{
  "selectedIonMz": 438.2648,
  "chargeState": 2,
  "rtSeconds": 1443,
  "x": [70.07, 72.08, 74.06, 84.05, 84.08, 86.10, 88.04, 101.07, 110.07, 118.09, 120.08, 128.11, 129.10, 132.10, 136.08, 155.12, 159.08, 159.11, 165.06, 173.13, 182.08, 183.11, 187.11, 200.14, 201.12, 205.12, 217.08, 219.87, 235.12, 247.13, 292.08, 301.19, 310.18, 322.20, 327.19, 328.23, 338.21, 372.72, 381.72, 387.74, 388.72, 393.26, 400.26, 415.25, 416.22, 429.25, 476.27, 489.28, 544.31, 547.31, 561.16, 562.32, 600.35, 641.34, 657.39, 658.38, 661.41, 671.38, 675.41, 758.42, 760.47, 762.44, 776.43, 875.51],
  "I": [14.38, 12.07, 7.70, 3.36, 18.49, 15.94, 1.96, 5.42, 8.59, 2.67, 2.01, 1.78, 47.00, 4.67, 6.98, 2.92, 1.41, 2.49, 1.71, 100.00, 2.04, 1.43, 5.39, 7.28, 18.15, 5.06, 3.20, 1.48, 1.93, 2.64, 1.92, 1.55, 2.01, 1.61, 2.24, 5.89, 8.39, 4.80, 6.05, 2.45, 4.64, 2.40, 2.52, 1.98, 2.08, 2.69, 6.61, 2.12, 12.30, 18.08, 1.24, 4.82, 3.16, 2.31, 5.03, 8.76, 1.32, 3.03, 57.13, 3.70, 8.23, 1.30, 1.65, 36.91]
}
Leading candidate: TVKAKTDL
Posterior probability: 0.99
Other candidates: none found
Calculated mass: 874.5124 Da
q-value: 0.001
Organism: Homo sapiens
Neutral mass: 874.515 Da
Residues whose order the peaks leave open: K5-T6
What each peak is: 132.10 = y1, 247.13 = y2, 476.27 = y4, 547.31 = y5, 675.41 = y6, 338.21 = y6^2+, 387.74 = y7^2+, 201.12 = b2, 400.26 = b4, 372.72 = b7^2+, 657.39 = y6-H2O, 658.38 = y6-NH3, 183.11 = b2-H2O, 74.06 = a1, 173.13 = a2, 200.14 = internal KA, 217.08 = internal TD, 301.19 = internal AKT, 328.23 = internal KAK, 416.22 = internal AKTD, 72.08 = V immonium, 84.08 = K-NH3 immonium, 86.10 = L/I immonium, 88.04 = D immonium

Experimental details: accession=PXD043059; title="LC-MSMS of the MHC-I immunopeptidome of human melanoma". Organism(s): Homo sapiens. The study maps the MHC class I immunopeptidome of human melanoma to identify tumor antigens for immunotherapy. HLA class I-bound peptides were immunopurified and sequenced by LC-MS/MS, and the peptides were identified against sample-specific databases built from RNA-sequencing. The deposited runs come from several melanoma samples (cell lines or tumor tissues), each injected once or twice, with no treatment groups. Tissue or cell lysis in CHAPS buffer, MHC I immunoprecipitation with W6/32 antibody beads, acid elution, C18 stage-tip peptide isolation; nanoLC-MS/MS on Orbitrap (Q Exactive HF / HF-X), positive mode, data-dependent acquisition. Recorded for this sample: extract: MHC class I immunoprecipitated peptides. Peptides analyzed as is, no protease digest.